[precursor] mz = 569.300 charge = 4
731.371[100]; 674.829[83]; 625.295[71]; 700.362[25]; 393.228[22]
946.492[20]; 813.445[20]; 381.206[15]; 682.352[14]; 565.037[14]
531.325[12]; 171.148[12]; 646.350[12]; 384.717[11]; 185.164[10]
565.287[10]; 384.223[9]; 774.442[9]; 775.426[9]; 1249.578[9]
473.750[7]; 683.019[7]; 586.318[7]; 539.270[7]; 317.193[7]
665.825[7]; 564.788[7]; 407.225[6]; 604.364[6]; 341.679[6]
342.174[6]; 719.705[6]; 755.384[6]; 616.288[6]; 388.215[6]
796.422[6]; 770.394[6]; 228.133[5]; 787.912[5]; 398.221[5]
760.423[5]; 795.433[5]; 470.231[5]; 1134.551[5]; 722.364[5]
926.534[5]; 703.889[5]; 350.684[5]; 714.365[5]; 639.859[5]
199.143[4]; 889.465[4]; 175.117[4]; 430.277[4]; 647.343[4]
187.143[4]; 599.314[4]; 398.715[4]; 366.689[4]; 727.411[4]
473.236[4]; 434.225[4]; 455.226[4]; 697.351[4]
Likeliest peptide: VQKENTIIVDGMGDKDTIAAR [firm, 99%]
PTMs: none
Elemental formula: C95H164N28O34S
Explained intensity: 74%
Neutral mass: 2273.171 Da
Peak identities: 175.117 [y1+ +R], 317.193 [y3+ +AA], 430.277 [y4+ +I], 531.325 [y5+ +T], 646.350 [y6+ +D], 774.442 [y7+ +K], 889.465 [y8+ +D], 946.492 [y9+ +G], 473.750 [y9++], 539.270 [y10++ +M], 1134.551 [y11+ +G], 1249.578 [y12+ +D], 625.295 [y12++], 674.829 [y13++ +V], 731.371 [y14++ +I], 787.912 [y15++ +I], 683.019 [y19+++], 228.133 [b2+ +VQ], 599.314 [b5+ +KEN], 700.362 [b6+ +T], 350.684 [b6++], 813.445 [b7+ +I], 407.225 [b7++], 926.534 [b8+ +I], 616.288 [y12-H2O++], 665.825 [y13-H2O++], 722.364 [y14-H2O++], 682.352 [b6-H2O+], 341.679 [b6-H2O++], 342.174 [b6-NH3++], 795.433 [b7-H2O+], 796.422 [b7-NH3+], 398.221 [b7-H2O++], 398.715 [b7-NH3++], 565.037 [precursor-NH3++++], 473.236 [internal KENT], 565.287 [precursor-NH3++++ M+1]

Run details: Experimental condition: material: cell lysate; treatment: vehicle (DMSO); time: 4 h. The enzyme used for digestion was trypsin. Mass spectrometer used: Orbitrap Fusion.